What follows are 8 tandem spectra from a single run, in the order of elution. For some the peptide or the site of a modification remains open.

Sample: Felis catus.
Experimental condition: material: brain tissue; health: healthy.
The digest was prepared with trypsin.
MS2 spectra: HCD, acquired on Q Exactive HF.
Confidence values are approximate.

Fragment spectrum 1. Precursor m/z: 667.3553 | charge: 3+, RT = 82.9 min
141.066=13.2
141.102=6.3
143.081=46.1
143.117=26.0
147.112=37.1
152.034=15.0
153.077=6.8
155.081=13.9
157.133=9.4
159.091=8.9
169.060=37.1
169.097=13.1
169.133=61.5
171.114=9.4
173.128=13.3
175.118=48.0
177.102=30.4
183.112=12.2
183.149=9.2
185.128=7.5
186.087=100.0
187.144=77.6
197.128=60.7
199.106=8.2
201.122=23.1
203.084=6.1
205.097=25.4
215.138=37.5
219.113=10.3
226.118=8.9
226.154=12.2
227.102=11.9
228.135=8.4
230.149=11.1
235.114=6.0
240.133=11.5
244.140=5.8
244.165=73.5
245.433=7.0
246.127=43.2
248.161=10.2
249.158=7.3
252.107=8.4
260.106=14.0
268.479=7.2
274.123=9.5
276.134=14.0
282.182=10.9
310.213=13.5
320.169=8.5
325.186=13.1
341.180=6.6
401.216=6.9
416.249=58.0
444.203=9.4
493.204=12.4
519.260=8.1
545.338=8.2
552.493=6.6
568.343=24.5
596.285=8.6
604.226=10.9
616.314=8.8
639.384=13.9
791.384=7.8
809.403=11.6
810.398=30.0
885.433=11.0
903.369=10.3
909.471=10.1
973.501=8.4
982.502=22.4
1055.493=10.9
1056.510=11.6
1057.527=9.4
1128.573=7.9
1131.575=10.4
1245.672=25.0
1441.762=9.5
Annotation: nothing assigned
Putative peptide: no peptide assigned

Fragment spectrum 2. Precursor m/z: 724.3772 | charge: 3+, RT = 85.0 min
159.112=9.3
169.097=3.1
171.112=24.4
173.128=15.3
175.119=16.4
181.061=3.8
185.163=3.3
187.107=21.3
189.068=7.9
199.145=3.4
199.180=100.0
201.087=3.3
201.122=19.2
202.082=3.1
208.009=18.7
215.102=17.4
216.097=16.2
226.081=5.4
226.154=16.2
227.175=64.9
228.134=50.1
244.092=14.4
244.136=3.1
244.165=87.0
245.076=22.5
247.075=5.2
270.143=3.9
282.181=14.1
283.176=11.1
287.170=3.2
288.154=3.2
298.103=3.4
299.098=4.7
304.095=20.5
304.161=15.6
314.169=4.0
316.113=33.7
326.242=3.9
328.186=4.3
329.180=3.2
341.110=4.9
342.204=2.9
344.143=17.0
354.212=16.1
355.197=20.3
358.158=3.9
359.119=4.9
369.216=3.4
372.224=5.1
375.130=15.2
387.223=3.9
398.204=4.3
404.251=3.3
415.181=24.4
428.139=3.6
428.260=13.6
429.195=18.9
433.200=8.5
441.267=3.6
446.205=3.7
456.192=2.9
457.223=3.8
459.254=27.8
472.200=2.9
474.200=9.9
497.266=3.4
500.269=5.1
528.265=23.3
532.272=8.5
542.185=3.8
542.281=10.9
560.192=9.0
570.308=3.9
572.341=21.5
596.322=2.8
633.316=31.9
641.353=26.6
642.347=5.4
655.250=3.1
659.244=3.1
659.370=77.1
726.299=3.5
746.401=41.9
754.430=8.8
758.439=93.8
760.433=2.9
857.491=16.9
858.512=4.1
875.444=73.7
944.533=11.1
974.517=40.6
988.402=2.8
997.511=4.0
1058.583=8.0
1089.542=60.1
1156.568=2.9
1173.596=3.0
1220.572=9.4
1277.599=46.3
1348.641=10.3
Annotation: nothing assigned
Putative peptide: no confident match

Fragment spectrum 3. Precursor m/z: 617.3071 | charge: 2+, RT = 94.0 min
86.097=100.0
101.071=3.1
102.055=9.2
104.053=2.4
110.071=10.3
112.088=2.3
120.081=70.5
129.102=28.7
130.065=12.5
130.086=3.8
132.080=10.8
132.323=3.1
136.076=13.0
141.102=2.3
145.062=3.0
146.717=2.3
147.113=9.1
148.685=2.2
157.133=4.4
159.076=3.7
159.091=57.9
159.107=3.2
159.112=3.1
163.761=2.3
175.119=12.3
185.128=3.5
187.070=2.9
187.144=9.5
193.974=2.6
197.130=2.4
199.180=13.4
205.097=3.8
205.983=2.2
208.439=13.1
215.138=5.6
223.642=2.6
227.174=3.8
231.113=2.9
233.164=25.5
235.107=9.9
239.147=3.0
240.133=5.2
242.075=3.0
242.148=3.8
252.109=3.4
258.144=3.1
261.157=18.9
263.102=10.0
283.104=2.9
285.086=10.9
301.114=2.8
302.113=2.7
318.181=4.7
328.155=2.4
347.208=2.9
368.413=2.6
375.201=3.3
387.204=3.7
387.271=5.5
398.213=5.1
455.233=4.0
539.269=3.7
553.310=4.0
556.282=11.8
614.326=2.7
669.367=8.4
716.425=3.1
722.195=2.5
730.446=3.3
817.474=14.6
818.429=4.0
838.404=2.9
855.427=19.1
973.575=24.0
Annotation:
86.10 → imm L/I
129.10 → y1-18
261.16 → y2
102.06 → imm E
147.11 → y1
318.18 → y3
818.43 → y8
130.09 → y1-17
159.08 → b2
375.20 → y4
Putative peptide: TGEKVC(cam)ALGGNK [45%]; alternatively something unlisted [55%]

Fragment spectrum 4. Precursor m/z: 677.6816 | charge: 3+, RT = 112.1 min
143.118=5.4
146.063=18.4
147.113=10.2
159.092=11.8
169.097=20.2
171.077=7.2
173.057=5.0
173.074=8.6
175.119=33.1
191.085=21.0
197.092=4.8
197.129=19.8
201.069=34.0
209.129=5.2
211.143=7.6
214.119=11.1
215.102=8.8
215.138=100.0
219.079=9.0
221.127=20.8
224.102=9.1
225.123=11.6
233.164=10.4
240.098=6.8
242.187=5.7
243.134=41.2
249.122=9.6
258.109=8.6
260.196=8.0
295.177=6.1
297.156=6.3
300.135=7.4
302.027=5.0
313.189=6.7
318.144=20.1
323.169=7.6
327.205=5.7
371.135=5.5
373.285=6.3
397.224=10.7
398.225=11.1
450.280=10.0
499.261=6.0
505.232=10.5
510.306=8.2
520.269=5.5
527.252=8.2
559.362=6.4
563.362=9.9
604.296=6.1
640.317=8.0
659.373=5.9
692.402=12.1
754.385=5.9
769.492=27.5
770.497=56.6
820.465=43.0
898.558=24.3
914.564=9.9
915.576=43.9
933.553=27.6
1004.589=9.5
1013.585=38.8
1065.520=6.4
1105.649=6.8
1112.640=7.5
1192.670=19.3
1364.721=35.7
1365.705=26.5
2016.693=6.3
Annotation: nothing assigned
Putative peptide: unidentified

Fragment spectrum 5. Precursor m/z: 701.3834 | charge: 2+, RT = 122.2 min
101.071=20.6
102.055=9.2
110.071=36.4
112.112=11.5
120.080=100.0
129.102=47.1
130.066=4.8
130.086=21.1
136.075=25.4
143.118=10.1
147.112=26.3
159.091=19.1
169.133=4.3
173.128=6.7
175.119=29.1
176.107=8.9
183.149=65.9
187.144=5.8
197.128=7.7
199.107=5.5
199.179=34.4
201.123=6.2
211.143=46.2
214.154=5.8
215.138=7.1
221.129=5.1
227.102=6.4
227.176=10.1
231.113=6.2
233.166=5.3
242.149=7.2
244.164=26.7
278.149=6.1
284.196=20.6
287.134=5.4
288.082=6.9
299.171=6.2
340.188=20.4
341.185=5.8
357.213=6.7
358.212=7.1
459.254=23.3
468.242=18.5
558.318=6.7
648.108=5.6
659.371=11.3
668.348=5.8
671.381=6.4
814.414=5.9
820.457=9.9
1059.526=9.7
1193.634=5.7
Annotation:
120.08 → imm F
129.10 → y1-18
244.16 → y2
147.11 → y1
459.25 → y8-17^2
130.09 → y1-17
101.07 → imm Q
468.24 → b4
659.37 → y6
102.06 → imm E
242.15 → b2
358.21 → y3
558.32 → y5
341.19 → y3-17
214.15 → a2
Putative peptide: LQPEFKTTVNPK [80%]; alternatively something unlisted [20%]

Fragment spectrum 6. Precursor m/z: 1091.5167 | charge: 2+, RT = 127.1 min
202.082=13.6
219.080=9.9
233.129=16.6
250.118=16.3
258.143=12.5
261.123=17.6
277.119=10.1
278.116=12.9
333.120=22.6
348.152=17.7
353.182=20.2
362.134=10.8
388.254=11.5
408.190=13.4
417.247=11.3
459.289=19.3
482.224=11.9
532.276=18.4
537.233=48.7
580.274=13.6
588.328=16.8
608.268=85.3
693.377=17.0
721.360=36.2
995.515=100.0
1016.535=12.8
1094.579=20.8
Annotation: nothing assigned
Putative peptide: no reliable match

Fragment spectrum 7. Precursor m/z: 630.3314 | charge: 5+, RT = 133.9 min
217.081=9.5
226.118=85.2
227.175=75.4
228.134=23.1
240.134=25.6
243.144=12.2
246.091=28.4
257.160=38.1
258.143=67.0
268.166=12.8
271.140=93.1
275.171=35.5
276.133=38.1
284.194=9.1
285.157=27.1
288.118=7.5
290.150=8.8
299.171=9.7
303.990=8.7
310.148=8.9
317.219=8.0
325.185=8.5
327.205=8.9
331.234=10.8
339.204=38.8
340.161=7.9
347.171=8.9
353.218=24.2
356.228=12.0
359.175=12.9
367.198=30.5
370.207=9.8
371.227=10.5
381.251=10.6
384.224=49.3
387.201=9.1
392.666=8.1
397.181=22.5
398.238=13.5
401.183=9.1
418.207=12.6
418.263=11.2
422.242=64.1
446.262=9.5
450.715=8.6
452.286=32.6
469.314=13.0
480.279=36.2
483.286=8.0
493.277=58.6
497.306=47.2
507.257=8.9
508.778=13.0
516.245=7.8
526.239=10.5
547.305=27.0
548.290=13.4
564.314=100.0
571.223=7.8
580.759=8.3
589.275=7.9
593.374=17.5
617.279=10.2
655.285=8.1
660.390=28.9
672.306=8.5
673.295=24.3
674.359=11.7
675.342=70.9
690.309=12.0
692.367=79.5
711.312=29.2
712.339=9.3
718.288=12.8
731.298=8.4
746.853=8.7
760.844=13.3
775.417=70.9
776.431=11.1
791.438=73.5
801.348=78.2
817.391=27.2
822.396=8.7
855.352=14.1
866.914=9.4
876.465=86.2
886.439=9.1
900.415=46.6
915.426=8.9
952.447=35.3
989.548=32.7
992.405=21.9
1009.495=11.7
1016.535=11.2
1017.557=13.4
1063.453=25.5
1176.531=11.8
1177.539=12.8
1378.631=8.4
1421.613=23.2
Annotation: nothing assigned
Putative peptide: none found

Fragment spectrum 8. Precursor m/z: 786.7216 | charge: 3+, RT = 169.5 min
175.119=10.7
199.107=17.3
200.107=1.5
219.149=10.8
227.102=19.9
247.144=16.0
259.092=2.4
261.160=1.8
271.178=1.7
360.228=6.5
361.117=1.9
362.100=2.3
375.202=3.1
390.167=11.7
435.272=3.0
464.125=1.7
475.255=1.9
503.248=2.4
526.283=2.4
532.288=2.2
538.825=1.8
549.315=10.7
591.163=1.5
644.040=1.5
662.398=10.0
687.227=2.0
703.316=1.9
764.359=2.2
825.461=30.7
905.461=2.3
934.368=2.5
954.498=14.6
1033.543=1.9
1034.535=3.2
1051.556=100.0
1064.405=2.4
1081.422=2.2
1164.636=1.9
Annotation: nothing assigned
Putative peptide: no peptide assigned